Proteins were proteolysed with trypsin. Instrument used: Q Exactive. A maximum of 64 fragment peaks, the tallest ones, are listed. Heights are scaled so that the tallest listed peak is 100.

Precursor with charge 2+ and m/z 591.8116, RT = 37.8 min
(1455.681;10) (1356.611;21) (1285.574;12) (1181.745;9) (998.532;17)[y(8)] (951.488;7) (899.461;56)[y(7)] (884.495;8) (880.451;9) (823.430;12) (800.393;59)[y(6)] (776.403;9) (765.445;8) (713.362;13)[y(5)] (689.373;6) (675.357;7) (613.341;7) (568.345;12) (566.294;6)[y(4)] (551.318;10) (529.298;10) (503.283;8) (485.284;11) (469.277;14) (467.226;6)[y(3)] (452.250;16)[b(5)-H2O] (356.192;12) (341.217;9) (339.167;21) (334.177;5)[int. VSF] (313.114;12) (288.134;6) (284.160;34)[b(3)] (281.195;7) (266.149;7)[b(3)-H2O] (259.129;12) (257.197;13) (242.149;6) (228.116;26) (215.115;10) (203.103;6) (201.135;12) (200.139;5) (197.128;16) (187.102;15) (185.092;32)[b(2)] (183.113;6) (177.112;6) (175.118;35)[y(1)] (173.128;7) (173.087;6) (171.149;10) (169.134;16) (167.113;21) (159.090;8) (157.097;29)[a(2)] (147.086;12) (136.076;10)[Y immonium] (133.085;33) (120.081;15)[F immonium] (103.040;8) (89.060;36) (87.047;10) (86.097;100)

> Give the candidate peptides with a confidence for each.
SPVVSFVYER
P(correct): 99%

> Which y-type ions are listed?
y1, y3, y4, y5, y6, y7 and y8.